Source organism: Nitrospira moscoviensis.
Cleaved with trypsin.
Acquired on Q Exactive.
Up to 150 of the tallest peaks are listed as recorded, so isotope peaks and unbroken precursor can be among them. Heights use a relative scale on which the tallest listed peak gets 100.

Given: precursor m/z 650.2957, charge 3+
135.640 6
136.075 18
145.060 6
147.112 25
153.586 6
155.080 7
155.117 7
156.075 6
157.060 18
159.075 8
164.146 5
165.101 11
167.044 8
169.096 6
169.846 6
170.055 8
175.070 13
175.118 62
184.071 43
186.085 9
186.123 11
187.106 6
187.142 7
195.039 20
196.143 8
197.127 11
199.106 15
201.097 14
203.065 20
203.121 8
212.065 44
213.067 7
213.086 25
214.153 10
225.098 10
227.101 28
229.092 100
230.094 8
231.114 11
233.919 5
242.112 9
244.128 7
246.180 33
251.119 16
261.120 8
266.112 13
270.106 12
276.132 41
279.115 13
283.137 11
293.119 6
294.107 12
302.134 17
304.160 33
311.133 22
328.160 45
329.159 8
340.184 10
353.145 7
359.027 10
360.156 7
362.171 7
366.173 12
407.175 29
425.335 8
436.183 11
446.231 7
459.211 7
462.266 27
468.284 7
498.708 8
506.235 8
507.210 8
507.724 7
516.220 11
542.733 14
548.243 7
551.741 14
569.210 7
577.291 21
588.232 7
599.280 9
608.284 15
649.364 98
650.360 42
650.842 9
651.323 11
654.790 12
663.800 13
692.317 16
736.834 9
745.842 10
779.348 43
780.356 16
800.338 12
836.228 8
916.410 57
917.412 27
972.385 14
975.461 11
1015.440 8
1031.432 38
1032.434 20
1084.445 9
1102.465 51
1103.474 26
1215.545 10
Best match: NNVMFQIAN[Deamidated]HSDDSTVR (0.99)
Modified residues: deamidation on N9; Calculated mass: 1947.8745 Da; Error: -4.7 ppm; Matched intensity: 51%; Cleavages seen: 12 of 16; Protein: Lipoprotein (NITMOv2_4015, A0A0K2GHT1); Organism: Nitrospira moscoviensis; Residues the ladder does not order: F5-Q6, S14-V16
Peak assignments: 175.12 [y1] | 462.27 [y4] | 577.29 [y5] | 692.32 [y6] | 779.35 [y7] | 916.41 [y8] | 1031.43 [y9] | 516.22 [y9²⁺] | 1102.47 [y10] | 551.74 [y10²⁺] | 1215.55 [y11] | 608.28 [y11²⁺] | 745.84 [y13²⁺] | 229.09 [b2] | 328.16 [b3] | 507.21 [y9-H2O²⁺] | 542.73 [y10-H2O²⁺] | 599.28 [y11-H2O²⁺] | 663.80 [y12-NH3²⁺] | 736.83 [y13-H2O²⁺] | 212.07 [b2-NH3] | 311.13 [b3-NH3] | 201.10 [a2] | 175.07 [int. SD-CO] | 203.07 [int. SD] | 203.12 [int. VM-CO] | 225.10 [int. HS] | 231.11 [int. VM] | 251.12 [int. MF-CO] | 276.13 [int. FQ] | 279.12 [int. MF] | 407.18 [int. MFQ] | 213.07 [b2-NH3 iso1] | 230.09 [b2 iso1] | 780.36 [y7 iso1] | 917.41 [y8 iso1] | 1032.43 [y9 iso1] | 1103.47 [y10 iso1]